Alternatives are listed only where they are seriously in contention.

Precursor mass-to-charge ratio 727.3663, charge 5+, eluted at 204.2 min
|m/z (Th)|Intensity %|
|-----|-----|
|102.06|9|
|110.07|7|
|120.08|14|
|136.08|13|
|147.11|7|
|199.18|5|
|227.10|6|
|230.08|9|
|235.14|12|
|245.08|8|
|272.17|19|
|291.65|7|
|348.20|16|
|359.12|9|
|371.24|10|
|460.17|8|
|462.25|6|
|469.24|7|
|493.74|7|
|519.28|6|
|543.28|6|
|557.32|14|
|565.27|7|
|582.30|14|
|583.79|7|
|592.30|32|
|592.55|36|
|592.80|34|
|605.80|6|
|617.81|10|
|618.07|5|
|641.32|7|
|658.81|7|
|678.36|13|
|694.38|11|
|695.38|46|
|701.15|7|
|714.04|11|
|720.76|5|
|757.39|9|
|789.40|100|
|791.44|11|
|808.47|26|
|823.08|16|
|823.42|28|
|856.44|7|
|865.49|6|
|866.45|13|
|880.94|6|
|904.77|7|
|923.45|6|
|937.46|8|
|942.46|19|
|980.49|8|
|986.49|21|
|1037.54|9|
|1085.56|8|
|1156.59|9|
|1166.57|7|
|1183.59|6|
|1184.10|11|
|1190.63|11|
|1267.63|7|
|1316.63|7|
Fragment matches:
272.17,y2 +PR
371.24,y3 +V
557.32,y4 +W
694.38,y5 +H
823.42,y6 +E
986.49,y7 +Y
493.74,y7^2
1085.56,y8 +V
543.28,y8^2
1156.59,y9 +A
1316.63,y10 +C[Carbamidomethyl]
658.81,y10^2
714.04,y18^3
1183.59,y20^2 +PE
789.40,y20^3
823.08,y21^3 +T
923.45,y24^3 +GDE
942.46,y25^3 +G
582.30,b5
291.65,b5^2
695.38,b6 +L
348.20,b6^2
808.47,b7 +I
865.49,b8 +G
1037.54,b10 +GD
519.28,b10^2
1166.57,b11 +E
583.79,b11^2
1267.63,b12 +T
937.46,b26^3
980.49,b27^3 +E
565.27,b5-17
678.36,b6-17
791.44,b7-17
227.10,PE internal
230.08,GGD internal
245.08,DE internal
359.12,GGDE internal
102.06,imm E
110.07,imm H
136.08,imm Y
1184.10,y20^2+i
Shortlist:
1. NPDRVLIGGDETPEGQRAVQALC[Carbamidomethyl]AVYEHWVPR (confidence 99%)
Molecular formula: C158H246N48O49S
Theoretical neutral mass: 3631.7954 Da
Precursor error: -0.1 ppm
Bonds covered: 17 of 31
Organism: Homo sapiens
Order taken from the database: N1-V5, G9-D10, P13-E14, G15-L22, P31-R32

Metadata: The biological material was derived from Homo sapiens. Conditions of this sample: method: Q Exactive, LC-MS/MS. Digestion was done with trypsin. For these spectra the fragmentation method was HCD.